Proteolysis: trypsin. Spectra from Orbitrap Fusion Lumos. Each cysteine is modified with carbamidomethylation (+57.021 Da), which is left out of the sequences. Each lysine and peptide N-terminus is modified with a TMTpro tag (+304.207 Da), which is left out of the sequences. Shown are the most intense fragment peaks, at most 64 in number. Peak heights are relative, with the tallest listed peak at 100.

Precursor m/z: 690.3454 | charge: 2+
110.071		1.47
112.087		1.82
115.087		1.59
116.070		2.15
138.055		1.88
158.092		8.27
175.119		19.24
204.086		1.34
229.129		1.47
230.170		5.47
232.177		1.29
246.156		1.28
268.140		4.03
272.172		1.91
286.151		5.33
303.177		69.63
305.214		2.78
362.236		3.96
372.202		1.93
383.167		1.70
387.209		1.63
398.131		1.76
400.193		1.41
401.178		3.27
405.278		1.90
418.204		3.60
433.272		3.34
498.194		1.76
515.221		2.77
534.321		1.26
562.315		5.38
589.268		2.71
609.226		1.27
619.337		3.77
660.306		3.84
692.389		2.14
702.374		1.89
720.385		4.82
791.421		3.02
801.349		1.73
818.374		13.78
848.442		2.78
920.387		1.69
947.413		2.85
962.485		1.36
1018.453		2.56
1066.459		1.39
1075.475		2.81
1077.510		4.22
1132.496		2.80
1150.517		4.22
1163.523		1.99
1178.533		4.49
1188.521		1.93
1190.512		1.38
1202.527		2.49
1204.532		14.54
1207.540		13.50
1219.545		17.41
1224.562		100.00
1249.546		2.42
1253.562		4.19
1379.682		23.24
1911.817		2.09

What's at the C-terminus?
Arginine (R)

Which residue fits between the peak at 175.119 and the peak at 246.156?
It works out to 71.037, which fits alanine (A) (residue mass 71.037).

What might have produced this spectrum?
{"GAEGTAGNDGAR": "secure"}

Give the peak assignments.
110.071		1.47 [unknown]
112.087		1.82 [imm(R-NH3)]
115.087		1.59 [unknown]
116.070		2.15 [unknown]
138.055		1.88 [unknown]
158.092		8.27 [y1-NH3]
175.119		19.24 [y1]
204.086		1.34 [unknown]
229.129		1.47 [y2-NH3]
230.170		5.47 [unknown]
232.177		1.29 [unknown]
246.156		1.28 [y2]
268.140		4.03 [unknown]
272.172		1.91 [unknown]
286.151		5.33 [y3-NH3]
303.177		69.63 [y3]
305.214		2.78 [tag ion]
362.236		3.96 [b1]
372.202		1.93 [unknown]
383.167		1.70 [unknown]
387.209		1.63 [unknown]
398.131		1.76 [unknown]
400.193		1.41 [y4-H2O]
401.178		3.27 [y4-NH3]
405.278		1.90 [a2]
418.204		3.60 [y4]
433.272		3.34 [b2]
498.194		1.76 [unknown]
515.221		2.77 [y5-NH3]
534.321		1.26 [a3]
562.315		5.38 [b3]
589.268		2.71 [y6]
609.226		1.27 [unknown]
619.337		3.77 [b4]
660.306		3.84 [y7]
692.389		2.14 [a5]
702.374		1.89 [b5-H2O]
720.385		4.82 [b5]
791.421		3.02 [b6]
801.349		1.73 [y9-NH3]
818.374		13.78 [y9]
848.442		2.78 [b7]
920.387		1.69 [unknown]
947.413		2.85 [y10]
962.485		1.36 [b8]
1018.453		2.56 [y11]
1066.459		1.39 [unknown]
1075.475		2.81 [unknown]
1077.510		4.22 [b9]
1132.496		2.80 [unknown]
1150.517		4.22 [unknown]
1163.523		1.99 [unknown]
1178.533		4.49 [unknown]
1188.521		1.93 [unknown]
1190.512		1.38 [unknown]
1202.527		2.49 [unknown]
1204.532		14.54 [unknown]
1207.540		13.50 [unknown]
1219.545		17.41 [unknown]
1224.562		100.00 [unknown]
1249.546		2.42 [unknown]
1253.562		4.19 [unknown]
1379.682		23.24 [precursor]
1911.817		2.09 [unknown]

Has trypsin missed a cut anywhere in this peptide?
It has none.

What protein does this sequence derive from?
Collagen alpha-2(V) chain (Col5a2, Q3U962), residues 784 to 795.

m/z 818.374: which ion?
The peak at m/z 818.374 is assigned to y9, which represents the last 9 residues (GTAGNDGAR), charge 1+.

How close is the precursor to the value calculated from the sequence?
Theory gives m/z 690.3454; the error is then +0.1 ppm.